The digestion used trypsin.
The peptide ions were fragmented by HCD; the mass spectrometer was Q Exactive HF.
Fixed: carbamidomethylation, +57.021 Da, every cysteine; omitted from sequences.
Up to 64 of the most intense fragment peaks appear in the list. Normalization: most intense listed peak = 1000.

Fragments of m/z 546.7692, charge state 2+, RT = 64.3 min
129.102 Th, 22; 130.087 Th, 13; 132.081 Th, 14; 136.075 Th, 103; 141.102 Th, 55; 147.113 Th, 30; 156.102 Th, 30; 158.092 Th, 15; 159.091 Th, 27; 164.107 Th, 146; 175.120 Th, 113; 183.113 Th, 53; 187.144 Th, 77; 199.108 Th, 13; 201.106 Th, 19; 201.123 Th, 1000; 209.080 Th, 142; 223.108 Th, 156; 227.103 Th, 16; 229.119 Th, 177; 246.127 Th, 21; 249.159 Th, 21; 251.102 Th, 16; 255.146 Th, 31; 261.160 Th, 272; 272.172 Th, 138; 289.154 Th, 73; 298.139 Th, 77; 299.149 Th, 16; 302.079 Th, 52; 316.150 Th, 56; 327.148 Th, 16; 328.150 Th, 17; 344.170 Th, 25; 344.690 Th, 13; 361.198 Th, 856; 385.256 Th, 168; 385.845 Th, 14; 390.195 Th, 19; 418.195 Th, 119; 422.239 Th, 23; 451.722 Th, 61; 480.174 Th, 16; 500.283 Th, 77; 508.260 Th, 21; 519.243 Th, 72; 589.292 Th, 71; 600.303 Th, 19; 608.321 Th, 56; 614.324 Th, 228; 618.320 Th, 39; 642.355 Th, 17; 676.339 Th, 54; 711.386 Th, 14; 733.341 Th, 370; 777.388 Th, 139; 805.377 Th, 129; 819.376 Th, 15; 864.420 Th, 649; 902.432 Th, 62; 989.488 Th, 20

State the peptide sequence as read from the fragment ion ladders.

Precursor m/z = 546.7692, charge = 2+, neutral mass = 1091.524 Da.

y ladder, starting at 19.018 for water plus a proton, read from the C-terminus:
y1 175.120: +156.102 = R
y2 272.172: +97.052 = P
y3 385.256: +113.084 = L/I
y4 500.283: +115.027 = D
y5 614.324: +114.041 = N
y6 777.388: +163.064 = Y
y7 864.420: +87.032 = S
What is left from the last y ion to MH+: 228.11 = a gap that fits D + L/I, or E + V, or M + P (order open)

We read the b series from the N-terminus, starting from a proton (1.007):
b2 229.119: +228.112 = a gap that fits D + L/I, or E + V, or M + P (order open)
b3 316.150: +87.031 = S

Reading, N- to C-terminus: (228.112 Da)SYNDLPR (unresolved stretches are given as masses). L is written for L/I.

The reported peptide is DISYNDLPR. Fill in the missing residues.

Gap 228.112 -> DI (228.111)
The whole peptide comes to 1091.525 Da, against 1091.524 measured.

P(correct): 99%
Peak annotations: Imm-Y at 136.075, y1-NH3 at 158.092, y1 at 175.120, a2 at 201.123, SY-CO internal at 223.108, b2 at 229.119, SY internal at 251.102, y2-NH3 at 255.146, y2 at 272.172, b3-H2O at 298.139, b3 at 316.150, y3 at 385.256, SYND internal at 480.174, y4 at 500.283, y5 at 614.324, y6 at 777.388, y7 at 864.420